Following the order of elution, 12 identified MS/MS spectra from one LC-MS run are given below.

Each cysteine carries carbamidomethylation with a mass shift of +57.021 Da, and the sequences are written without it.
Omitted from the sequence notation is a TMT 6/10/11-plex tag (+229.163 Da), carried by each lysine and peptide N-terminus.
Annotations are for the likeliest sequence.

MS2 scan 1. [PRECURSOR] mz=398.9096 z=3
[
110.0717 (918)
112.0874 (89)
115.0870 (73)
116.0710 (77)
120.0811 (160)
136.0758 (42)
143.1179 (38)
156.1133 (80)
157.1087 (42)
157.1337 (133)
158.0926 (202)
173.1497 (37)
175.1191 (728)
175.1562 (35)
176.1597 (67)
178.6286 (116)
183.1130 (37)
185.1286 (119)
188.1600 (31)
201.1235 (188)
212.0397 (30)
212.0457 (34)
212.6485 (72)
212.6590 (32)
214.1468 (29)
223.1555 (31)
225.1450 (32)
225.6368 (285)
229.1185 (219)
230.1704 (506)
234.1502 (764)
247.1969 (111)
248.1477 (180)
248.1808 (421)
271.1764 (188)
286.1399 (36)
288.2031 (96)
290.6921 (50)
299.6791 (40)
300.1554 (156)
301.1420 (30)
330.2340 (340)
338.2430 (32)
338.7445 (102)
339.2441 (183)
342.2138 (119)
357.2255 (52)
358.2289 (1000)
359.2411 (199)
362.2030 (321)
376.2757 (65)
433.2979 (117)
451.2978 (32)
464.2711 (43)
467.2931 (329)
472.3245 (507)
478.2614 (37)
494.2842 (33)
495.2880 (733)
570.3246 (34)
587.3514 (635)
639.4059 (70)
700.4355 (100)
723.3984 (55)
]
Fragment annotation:
| m/z | ion |
|---|---|
| 110.0717 | immonium H |
| 112.0874 | immonium R-NH3 |
| 157.1087 | y1-H2O |
| 157.1337 | int IA-CO |
| 158.0926 | y1-NH3 |
| 175.1191 | y1 |
| 185.1286 | int IA |
| 201.1235 | int ID-CO |
| 229.1185 | int ID |
| 230.1704 | intact tag |
| 234.1502 | y6 3+ |
| 248.1477 | b2 2+ |
| 271.1764 | y2-NH3 |
| 288.2031 | y2 |
| 300.1554 | int DIA |
| 330.2340 | a1 |
| 342.2138 | y3-NH3 |
| 358.2289 | b1 |
| 359.2411 | y3 |
| 362.2030 | b4 2+ |
| 467.2931 | a2 |
| 472.3245 | y4 |
| 478.2614 | b2-NH3 |
| 495.2880 | b2 |
| 570.3246 | y5-NH3 |
| 587.3514 | y5 |
| 700.4355 | y6 |
| 723.3984 | b4 |
Top candidate: QHIDIALR - very strong

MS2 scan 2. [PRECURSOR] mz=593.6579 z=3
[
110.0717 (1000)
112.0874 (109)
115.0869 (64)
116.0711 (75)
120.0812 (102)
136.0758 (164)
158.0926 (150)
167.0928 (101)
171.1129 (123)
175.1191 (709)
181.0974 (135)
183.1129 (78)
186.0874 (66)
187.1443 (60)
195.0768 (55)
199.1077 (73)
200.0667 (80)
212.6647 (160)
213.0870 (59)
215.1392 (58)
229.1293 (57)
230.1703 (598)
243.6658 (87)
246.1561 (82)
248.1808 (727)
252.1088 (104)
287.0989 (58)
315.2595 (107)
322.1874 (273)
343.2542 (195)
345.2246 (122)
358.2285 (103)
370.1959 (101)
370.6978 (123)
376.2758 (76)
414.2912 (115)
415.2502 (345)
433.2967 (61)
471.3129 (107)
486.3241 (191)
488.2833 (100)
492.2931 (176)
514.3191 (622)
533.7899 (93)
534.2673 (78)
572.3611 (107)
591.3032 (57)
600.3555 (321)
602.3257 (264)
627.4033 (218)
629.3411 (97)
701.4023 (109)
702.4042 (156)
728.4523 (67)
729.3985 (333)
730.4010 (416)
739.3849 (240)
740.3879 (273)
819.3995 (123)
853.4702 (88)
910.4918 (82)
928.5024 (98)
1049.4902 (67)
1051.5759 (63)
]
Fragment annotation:
| m/z | ion |
|---|---|
| 110.0717 | immonium H |
| 112.0874 | immonium R-NH3 |
| 158.0926 | y1-NH3 |
| 175.1191 | y1 |
| 230.1703 | intact tag |
| 315.2595 | a1 |
| 343.2542 | b1 |
| 370.1959 | y6 2+ |
| 414.2912 | b2 |
| 471.3129 | b3 |
| 488.2833 | y4 |
| 572.3611 | a4 |
| 600.3555 | b4 |
| 602.3257 | y5 |
| 701.4023 | a5 |
| 729.3985 | b5 |
| 739.3849 | y6 |
Top candidate: IAGEEPTIHNAIER - very strong

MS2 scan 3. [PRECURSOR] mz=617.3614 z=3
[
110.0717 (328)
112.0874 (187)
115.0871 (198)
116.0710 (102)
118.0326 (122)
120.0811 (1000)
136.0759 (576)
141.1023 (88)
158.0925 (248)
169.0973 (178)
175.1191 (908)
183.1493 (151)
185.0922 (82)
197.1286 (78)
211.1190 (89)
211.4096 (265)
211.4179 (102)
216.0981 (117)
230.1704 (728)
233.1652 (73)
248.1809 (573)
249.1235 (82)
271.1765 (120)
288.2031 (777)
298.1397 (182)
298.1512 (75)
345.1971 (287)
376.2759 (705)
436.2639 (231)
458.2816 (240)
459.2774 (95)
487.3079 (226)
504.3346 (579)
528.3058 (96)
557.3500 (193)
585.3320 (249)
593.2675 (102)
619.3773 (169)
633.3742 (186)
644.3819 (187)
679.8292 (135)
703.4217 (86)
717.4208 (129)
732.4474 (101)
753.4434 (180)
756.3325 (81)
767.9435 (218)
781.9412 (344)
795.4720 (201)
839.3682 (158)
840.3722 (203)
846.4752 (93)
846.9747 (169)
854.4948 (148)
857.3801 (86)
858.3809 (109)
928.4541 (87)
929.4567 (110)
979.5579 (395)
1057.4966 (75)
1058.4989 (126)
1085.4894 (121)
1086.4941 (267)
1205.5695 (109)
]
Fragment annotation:
| m/z | ion |
|---|---|
| 112.0874 | immonium R-NH3 |
| 158.0925 | y1-NH3 |
| 175.1191 | y1 |
| 230.1704 | intact tag |
| 271.1765 | y2-NH3 |
| 288.2031 | y2 |
| 298.1397 | int PAE |
| 345.1971 | b1 |
| 436.2639 | b6 2+ |
| 458.2816 | b2 |
| 528.3058 | b8 2+ |
| 557.3500 | b3 |
| 585.3320 | y5 |
| 633.3742 | b10 2+ |
| 644.3819 | b4 |
| 717.4208 | b12 2+ |
| 753.4434 | y14 2+ |
| 781.9412 | b13 2+ |
| 795.4720 | y7 |
| 854.4948 | b6-NH3 |
| 979.5579 | y9 |
Top candidate: DIVSARPSPIPAELR - very strong

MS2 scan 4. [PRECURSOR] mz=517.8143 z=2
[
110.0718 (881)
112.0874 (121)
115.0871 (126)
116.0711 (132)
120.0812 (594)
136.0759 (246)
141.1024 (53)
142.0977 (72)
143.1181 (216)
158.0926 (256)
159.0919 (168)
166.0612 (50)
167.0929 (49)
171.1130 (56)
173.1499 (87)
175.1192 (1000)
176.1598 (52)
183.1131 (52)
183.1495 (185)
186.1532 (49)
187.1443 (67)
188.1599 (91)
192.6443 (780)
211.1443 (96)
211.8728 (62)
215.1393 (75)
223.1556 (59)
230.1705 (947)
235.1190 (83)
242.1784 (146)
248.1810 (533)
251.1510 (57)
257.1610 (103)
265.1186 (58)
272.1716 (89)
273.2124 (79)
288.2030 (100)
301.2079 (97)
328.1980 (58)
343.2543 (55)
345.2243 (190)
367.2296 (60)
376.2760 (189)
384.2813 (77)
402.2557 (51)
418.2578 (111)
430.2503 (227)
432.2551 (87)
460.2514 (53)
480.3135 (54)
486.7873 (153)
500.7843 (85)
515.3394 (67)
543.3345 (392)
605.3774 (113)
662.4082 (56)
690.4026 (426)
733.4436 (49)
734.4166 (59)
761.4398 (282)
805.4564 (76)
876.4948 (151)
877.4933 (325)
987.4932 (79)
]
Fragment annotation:
| m/z | ion |
|---|---|
| 112.0874 | immonium R-NH3 |
| 120.0812 | immonium F |
| 158.0926 | y1-NH3 |
| 175.1192 | y1 |
| 230.1705 | intact tag |
| 257.1610 | y2-NH3 |
| 273.2124 | a1 |
| 301.2079 | b1 |
| 328.1980 | y3-NH3 |
| 345.2243 | y3 |
| 402.2557 | a2 |
| 430.2503 | b2 |
| 515.3394 | a3 |
| 543.3345 | b3 |
| 605.3774 | y5 |
| 662.4082 | a4 |
| 690.4026 | b4 |
| 733.4436 | a5 |
| 734.4166 | y6 |
| 761.4398 | b5 |
Top candidate: AELFAVR - very strong

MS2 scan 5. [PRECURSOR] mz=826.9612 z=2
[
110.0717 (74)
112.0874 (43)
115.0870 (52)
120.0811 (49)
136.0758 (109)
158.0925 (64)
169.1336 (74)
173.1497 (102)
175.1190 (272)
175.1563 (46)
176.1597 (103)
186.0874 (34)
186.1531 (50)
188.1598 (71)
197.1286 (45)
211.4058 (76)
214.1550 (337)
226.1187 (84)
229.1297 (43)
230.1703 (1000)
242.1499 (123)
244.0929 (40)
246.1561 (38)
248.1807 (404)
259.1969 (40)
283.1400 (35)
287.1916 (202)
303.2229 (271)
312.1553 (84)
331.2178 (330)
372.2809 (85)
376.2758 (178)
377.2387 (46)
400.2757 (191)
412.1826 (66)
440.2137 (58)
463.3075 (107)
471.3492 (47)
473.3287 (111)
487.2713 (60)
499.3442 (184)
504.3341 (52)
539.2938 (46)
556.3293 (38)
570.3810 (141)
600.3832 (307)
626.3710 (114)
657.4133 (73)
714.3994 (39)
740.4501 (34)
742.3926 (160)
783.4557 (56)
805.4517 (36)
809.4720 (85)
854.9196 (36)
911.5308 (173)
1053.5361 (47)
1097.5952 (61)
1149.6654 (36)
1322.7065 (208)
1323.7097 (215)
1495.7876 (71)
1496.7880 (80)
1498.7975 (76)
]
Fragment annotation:
| m/z | ion |
|---|---|
| 112.0874 | immonium R-NH3 |
| 158.0925 | y1-NH3 |
| 175.1190 | y1 |
| 229.1297 | y2-NH3 |
| 230.1703 | intact tag |
| 246.1561 | y2 |
| 283.1400 | int PQG |
| 303.2229 | a1 |
| 312.1553 | int PVD |
| 331.2178 | b1 |
| 400.2757 | a2 |
| 412.1826 | int PQGE |
| 440.2137 | int PVDQ |
| 556.3293 | b3 |
| 600.3832 | y5 |
| 714.3994 | a5 |
| 742.3926 | b5 |
| 911.5308 | y8 |
| 1053.5361 | b8 |
| 1097.5952 | y10 |
| 1322.7065 | y12 |
| 1323.7097 | y12 M+1 |
Top candidate: TPQGEPVDQLLAR - very strong

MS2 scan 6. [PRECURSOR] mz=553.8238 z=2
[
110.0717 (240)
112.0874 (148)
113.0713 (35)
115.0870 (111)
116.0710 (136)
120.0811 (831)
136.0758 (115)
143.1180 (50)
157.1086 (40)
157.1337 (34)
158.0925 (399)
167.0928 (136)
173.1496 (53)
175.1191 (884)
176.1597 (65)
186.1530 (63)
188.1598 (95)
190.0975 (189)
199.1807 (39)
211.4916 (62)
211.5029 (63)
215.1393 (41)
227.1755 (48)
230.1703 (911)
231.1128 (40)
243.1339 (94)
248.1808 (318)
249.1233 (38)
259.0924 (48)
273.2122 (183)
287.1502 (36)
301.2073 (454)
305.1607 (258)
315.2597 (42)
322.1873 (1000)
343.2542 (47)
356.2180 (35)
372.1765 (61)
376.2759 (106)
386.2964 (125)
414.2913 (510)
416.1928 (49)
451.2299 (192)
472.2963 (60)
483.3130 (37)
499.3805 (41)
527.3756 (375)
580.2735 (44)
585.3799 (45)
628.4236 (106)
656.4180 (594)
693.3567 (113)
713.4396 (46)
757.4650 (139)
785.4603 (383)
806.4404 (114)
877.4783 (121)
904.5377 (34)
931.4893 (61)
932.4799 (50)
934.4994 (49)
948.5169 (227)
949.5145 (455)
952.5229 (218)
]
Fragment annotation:
| m/z | ion |
|---|---|
| 112.0874 | immonium R-NH3 |
| 120.0811 | immonium F |
| 157.1086 | y1-H2O |
| 158.0925 | y1-NH3 |
| 175.1191 | y1 |
| 199.1807 | int IL-CO |
| 215.1393 | int LE-CO |
| 227.1755 | int IL |
| 230.1703 | intact tag |
| 243.1339 | int LE |
| 259.0924 | int EE |
| 273.2122 | a1 |
| 301.2073 | b1 |
| 305.1607 | y2-NH3 |
| 322.1873 | y2 |
| 356.2180 | int ILE |
| 372.1765 | int LEE |
| 386.2964 | a2 |
| 414.2913 | b2 |
| 451.2299 | y3 |
| 499.3805 | a3 |
| 527.3756 | b3 |
| 580.2735 | y4 |
| 628.4236 | a4 |
| 656.4180 | b4 |
| 693.3567 | y5 |
| 757.4650 | a5 |
| 785.4603 | b5 |
| 806.4404 | y6 |
Top candidate: AILEEFR - very strong

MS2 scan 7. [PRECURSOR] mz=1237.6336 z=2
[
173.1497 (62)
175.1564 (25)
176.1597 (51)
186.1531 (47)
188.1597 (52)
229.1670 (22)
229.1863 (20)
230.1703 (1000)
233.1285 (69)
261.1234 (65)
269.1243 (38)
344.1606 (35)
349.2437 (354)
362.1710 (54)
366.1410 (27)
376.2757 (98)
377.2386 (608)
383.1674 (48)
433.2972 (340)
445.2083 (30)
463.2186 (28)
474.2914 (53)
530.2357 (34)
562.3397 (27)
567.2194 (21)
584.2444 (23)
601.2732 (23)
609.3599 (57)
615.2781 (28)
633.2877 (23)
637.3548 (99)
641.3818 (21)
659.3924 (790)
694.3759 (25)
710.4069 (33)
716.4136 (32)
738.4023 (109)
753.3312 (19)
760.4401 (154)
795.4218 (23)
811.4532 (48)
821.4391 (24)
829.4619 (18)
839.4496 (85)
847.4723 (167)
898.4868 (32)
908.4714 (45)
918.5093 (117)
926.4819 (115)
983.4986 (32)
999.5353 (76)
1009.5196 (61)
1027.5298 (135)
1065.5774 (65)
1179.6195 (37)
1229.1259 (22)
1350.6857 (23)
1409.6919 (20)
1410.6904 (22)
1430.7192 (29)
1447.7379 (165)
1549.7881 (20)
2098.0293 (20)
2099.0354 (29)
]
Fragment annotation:
| m/z | ion |
|---|---|
| 230.1703 | intact tag |
| 233.1285 | int PY-CO |
| 261.1234 | int PY |
| 269.1243 | int PGN |
| 344.1606 | int PYT-H2O |
| 349.2437 | a1 |
| 362.1710 | int PYT |
| 376.2757 | y1 |
| 377.2386 | b1 |
| 383.1674 | int PGNN |
| 433.2972 | y2 |
| 463.2186 | int PYTT |
| 474.2914 | b2 |
| 530.2357 | int PGNNF |
| 562.3397 | y3 |
| 601.2732 | int PGNNFA |
| 609.3599 | a3 |
| 637.3548 | b3 |
| 641.3818 | y4-H2O |
| 659.3924 | y4 |
| 710.4069 | a4 |
| 738.4023 | b4 |
| 760.4401 | y5 |
| 811.4532 | a5 |
| 821.4391 | b5-H2O |
| 829.4619 | y6-H2O |
| 839.4496 | b5 |
| 847.4723 | y6 |
| 898.4868 | a6 |
| 908.4714 | b6-H2O |
| 918.5093 | y7 |
| 926.4819 | b6 |
| 999.5353 | a7 |
| 1009.5196 | b7-H2O |
| 1027.5298 | b7 |
| 1065.5774 | y8 |
| 1179.6195 | y9 |
| 1229.1259 | precursor-NH3 2+ |
| 1350.6857 | y11 |
| 1409.6919 | b11 |
| 1410.6904 | b11 M+1 |
| 1430.7192 | y12-NH3 |
| 1447.7379 | y12 |
| 2098.0293 | y18 |
| 2099.0354 | y18 M+1 |
Top candidate: FPYTTSTPGNNFASTPEGK - very strong

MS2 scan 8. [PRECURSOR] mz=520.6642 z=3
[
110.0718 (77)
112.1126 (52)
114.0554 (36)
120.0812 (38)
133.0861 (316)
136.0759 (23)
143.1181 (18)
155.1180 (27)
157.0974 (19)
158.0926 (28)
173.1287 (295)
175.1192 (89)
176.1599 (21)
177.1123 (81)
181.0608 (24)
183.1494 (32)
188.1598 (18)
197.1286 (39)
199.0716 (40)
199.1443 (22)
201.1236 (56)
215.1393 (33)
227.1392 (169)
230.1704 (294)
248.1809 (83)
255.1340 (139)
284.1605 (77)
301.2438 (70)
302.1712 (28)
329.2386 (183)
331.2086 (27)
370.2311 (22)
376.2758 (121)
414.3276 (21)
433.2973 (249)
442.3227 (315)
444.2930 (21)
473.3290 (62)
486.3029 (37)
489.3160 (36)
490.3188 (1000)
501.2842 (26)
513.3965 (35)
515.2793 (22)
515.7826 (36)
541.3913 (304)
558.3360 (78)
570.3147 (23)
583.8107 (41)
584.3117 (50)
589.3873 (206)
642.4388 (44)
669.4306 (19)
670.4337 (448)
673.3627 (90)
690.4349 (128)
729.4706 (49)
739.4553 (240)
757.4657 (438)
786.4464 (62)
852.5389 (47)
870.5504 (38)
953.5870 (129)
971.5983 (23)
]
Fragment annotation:
| m/z | ion |
|---|---|
| 157.0974 | int VG |
| 173.1287 | int SI-CO |
| 197.1286 | int IT-H2O |
| 201.1236 | int SI |
| 215.1393 | int IT |
| 230.1704 | intact tag |
| 284.1605 | int SIT-H2O |
| 301.2438 | a1 |
| 302.1712 | int SIT |
| 329.2386 | b1 |
| 376.2758 | y1 |
| 414.3276 | a2 |
| 433.2973 | y2 |
| 442.3227 | b2 |
| 490.3188 | y3 |
| 513.3965 | a3 |
| 541.3913 | b3 |
| 589.3873 | y4 |
| 642.4388 | a4 |
| 670.4337 | b4 |
| 690.4349 | y5 |
| 729.4706 | a5 |
| 739.4553 | b5-H2O |
| 757.4657 | b5 |
| 852.5389 | b6-H2O |
| 870.5504 | b6 |
| 953.5870 | b7-H2O |
| 971.5983 | b7 |
Top candidate: VLVESITVGGK - very strong

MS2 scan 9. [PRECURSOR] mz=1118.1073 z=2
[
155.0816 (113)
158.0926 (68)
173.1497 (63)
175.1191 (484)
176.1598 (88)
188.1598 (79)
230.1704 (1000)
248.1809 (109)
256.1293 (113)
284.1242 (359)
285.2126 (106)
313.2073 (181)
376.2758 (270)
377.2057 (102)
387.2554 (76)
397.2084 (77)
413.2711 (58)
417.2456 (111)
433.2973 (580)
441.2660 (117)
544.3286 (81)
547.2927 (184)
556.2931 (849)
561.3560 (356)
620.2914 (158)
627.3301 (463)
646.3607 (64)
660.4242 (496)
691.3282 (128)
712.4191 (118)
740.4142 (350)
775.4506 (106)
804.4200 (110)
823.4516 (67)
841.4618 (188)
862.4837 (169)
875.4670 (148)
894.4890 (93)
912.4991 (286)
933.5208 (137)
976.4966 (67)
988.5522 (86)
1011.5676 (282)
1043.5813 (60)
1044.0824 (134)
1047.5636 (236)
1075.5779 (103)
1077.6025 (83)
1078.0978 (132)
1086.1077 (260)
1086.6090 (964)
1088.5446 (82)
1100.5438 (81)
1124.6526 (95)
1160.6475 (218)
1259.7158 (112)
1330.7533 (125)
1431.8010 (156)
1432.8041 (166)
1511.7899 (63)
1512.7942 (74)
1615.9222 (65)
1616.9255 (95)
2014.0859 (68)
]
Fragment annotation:
| m/z | ion |
|---|---|
| 230.1704 | intact tag |
| 376.2758 | y1 |
| 377.2057 | b1 |
| 433.2973 | y2 |
| 441.2660 | b2-CH4SO |
| 544.3286 | y3-NH3 |
| 556.2931 | b3-CH4SO |
| 561.3560 | y3 |
| 620.2914 | b3 |
| 627.3301 | b4-CH4SO |
| 660.4242 | y4 |
| 691.3282 | b4 |
| 740.4142 | b5-CH4SO |
| 775.4506 | y5 |
| 804.4200 | b5 |
| 841.4618 | b6-CH4SO |
| 862.4837 | y6 |
| 912.4991 | b7-CH4SO |
| 933.5208 | y7 |
| 976.4966 | b7 |
| 1011.5676 | b8-CH4SO |
| 1047.5636 | y8 |
| 1086.1077 | precursor-CH4SO 2+ |
| 1124.6526 | b9-CH4SO |
| 1160.6475 | y9 |
| 1259.7158 | y10 |
| 1330.7533 | y11 |
| 1431.8010 | y12 |
| 1432.8041 | y12 M+1 |
| 1511.7899 | b13-CH4SO |
| 1512.7942 | b13-CH4SO M+1 |
| 1615.9222 | y14 |
| 1616.9255 | y14 M+1 |
Top candidate: M[Oxidation]QDAITAVINASDVQGK - very strong

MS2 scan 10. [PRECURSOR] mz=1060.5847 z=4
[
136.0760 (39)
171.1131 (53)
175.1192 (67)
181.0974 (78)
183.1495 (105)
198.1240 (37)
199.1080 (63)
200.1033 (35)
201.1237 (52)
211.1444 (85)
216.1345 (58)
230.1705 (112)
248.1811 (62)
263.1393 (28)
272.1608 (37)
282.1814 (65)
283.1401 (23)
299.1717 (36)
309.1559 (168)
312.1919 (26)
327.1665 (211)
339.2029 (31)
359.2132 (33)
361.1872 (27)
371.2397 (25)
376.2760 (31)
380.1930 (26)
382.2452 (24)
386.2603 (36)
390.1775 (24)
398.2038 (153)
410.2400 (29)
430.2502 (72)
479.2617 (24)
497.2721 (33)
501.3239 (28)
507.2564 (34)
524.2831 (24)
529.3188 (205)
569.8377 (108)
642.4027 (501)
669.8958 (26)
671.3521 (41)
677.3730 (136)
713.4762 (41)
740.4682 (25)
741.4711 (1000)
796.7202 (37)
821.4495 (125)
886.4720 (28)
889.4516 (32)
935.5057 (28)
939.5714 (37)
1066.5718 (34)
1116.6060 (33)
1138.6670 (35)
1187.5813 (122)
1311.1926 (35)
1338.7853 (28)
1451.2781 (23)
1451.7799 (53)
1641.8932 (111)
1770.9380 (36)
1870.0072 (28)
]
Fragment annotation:
| m/z | ion |
|---|---|
| 136.0760 | immonium Y |
| 171.1131 | int AV |
| 175.1192 | y1 |
| 181.0974 | int PT-H2O |
| 183.1495 | int PL-CO |
| 199.1080 | int PT |
| 200.1033 | int QA |
| 201.1237 | int VT |
| 211.1444 | int PL |
| 230.1705 | intact tag |
| 263.1393 | int VY |
| 272.1608 | int AVT |
| 282.1814 | int PLA |
| 299.1717 | int QAV |
| 309.1559 | int PTQ-H2O |
| 312.1919 | int TPL |
| 327.1665 | int PTQ |
| 339.2029 | int PLAG |
| 359.2132 | b1 |
| 361.1872 | int NFV |
| 390.1775 | int GANF |
| 398.2038 | int PTQA |
| 410.2400 | int PLAGA |
| 430.2502 | b2 |
| 497.2721 | int PTQAV |
| 501.3239 | a3 |
| 524.2831 | int PLAGAN |
| 529.3188 | b3 |
| 642.4027 | b4 |
| 677.3730 | y5 |
| 713.4762 | a5 |
| 741.4711 | b5 |
| 821.4495 | y12 2+ |
| 889.4516 | y7 |
| 935.5057 | y14 2+ |
| 939.5714 | b7 |
| 1066.5718 | y16 2+ |
| 1138.6670 | b9 |
| 1187.5813 | y10 |
| 1338.7853 | b11 |
| 1451.2781 | y24 2+ |
| 1451.7799 | y24 2+ M+1 |
| 1641.8932 | y12 |
| 1770.9380 | y13 |
| 1870.0072 | y14 |
Top candidate: EAVLVPTQAVTPLAGANFVYVVEPKPNSPDQFQVR - strong

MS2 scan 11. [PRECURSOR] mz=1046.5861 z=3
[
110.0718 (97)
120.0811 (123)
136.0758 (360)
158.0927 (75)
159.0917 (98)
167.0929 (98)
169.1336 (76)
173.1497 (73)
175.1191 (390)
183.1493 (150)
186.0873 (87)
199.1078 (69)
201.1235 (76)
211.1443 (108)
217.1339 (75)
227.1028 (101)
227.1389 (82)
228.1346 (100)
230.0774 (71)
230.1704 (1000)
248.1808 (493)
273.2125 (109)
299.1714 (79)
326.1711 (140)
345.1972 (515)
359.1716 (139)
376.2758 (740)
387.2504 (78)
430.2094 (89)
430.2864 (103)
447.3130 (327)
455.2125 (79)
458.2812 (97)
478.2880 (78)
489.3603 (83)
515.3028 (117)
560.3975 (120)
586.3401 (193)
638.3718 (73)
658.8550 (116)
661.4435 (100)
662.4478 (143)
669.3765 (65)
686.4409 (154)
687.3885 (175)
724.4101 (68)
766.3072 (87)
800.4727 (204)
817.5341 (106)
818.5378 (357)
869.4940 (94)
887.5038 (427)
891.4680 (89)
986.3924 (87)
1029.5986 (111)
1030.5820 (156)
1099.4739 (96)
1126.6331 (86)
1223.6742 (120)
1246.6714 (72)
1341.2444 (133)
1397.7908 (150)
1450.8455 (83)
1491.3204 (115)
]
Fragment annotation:
| m/z | ion |
|---|---|
| 120.0811 | immonium F |
| 158.0927 | y1-NH3 |
| 175.1191 | y1 |
| 230.1704 | intact tag |
| 345.1972 | b1 |
| 359.1716 | int PFN |
| 430.2094 | int PFNA |
| 430.2864 | a2 |
| 458.2812 | b2 |
| 478.2880 | y8 2+ |
| 515.3028 | b3 |
| 586.3401 | b4 |
| 669.3765 | b5-H2O |
| 687.3885 | b5 |
| 724.4101 | y6-NH3 |
| 800.4727 | b6 |
| 869.4940 | b7-H2O |
| 887.5038 | b7 |
| 1223.6742 | y11-NH3 |
Top candidate: DIGATLSPFNAQQVLLGVETLPLRAER - strong

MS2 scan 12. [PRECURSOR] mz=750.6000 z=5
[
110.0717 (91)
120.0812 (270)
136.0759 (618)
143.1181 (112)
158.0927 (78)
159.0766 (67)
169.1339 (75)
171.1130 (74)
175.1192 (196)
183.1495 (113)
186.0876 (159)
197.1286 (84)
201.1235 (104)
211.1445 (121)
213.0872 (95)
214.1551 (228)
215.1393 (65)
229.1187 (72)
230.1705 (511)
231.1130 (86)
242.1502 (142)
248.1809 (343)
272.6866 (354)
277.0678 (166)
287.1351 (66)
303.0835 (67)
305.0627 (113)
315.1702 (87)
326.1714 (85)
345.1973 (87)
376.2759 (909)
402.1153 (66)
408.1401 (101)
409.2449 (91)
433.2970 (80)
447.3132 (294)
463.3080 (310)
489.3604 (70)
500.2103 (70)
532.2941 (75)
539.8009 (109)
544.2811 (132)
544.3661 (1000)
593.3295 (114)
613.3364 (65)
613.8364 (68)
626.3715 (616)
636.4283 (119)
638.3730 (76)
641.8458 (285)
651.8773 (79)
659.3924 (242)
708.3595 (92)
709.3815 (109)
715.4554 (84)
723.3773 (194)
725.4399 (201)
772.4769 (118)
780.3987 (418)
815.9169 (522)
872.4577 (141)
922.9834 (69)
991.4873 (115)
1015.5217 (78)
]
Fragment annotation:
| m/z | ion |
|---|---|
| 120.0812 | immonium F |
| 136.0759 | immonium Y |
| 143.1181 | int VA-CO |
| 158.0927 | int NA-CO |
| 159.0766 | int TG |
| 171.1130 | int VA |
| 186.0876 | int NA |
| 197.1286 | int LT-H2O |
| 201.1235 | int DL-CO |
| 213.0872 | int DP |
| 215.1393 | int LT |
| 229.1187 | int DL |
| 230.1705 | intact tag |
| 272.6866 | y3 2+ |
| 287.1351 | int TGQ |
| 326.1714 | int LDP |
| 345.1973 | b1 |
| 376.2759 | y1 |
| 408.1401 | int YED |
| 409.2449 | b3 2+ |
| 447.3132 | y2 |
| 539.8009 | b5 2+ |
| 544.3661 | y3 |
| 613.3364 | b6 2+ |
| 613.8364 | b6 2+ M+1 |
| 641.8458 | b7 2+ |
| 659.3924 | y4 |
| 723.3773 | b8 2+ |
| 772.4769 | y5 |
| 780.3987 | b9 2+ |
| 815.9169 | b10 2+ |
| 872.4577 | b11 2+ |
| 922.9834 | b12 2+ |
| 1015.5217 | b14 2+ |
Top candidate: DKDFNFGYNALTGQYEDLVASGILDPAK - very strong

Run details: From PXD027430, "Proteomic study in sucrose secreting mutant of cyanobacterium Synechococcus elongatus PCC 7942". Sample species: Synechococcus elongatus PCC 7942 = FACHB-805. Proteomic analysis of a Synechococcus elongatus PCC 7942 strain engineered for inducible sucrose secretion, to see how sucrose export changes the proteome. Samples were TMT-labelled and pooled, so the single run holds several conditions mixed together. Sample details: strain: PCC 7942. The digest was prepared with trypsin. The experiment used Q Exactive HF as its mass spectrometer.